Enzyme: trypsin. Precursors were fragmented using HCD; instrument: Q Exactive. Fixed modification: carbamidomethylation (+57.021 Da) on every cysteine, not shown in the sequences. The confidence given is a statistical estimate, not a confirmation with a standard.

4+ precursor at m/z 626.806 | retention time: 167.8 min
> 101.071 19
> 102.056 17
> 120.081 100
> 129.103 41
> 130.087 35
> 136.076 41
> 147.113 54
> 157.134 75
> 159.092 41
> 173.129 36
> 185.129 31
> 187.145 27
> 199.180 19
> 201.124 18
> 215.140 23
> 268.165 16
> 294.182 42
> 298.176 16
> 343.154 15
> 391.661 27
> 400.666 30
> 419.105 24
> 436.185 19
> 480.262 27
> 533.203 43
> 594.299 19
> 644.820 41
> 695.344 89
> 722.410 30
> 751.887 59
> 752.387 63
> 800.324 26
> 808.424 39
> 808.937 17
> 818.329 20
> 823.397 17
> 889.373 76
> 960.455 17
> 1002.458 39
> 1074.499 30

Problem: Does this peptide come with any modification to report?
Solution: No, none to report.

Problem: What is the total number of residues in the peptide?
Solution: Length: 21 residues.

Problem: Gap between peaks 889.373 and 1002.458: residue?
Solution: Difference 113.085, in line with leucine or isoleucine (L/I) (residue mass 113.084).

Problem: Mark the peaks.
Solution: 147.11 -> y1 +K, 294.18 -> y2 +F, 480.26 -> y3 +W, 823.40 -> y6 +DEV, 960.46 -> y7 +H, 1074.50 -> y8 +N, 594.30 -> y9++ +I, 644.82 -> y10++ +T, 695.34 -> y11++ +T, 751.89 -> y12++ +I, 808.42 -> y13++ +I, 533.20 -> b4, 818.33 -> b7 +PTS, 889.37 -> b8 +A, 1002.46 -> b9 +I, 129.10 -> y1-H2O, 130.09 -> y1-NH3, 800.32 -> b7-H2O, 400.67 -> b7-H2O++, 436.19 -> b8-H2O++, 157.13 -> int. AI-CO, 185.13 -> int. AI, 187.15 -> int. IT-CO, 215.14 -> int. IT, 102.06 -> immonium E, 120.08 -> immonium F, 159.09 -> immonium W, 752.39 -> y12++ iso1

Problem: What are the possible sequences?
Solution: KDECPTSAIITTINHDEVWFK (confidence 99%)

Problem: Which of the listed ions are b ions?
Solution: b4, b7, b8 and b9.

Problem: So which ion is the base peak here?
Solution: The peak at m/z 120.081 comes from immonium F, that is, the immonium ion of phenylalanine.

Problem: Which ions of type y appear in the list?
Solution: y1, y2, y3, y6, y7, y8, y9, y10, y11, y12 and y13.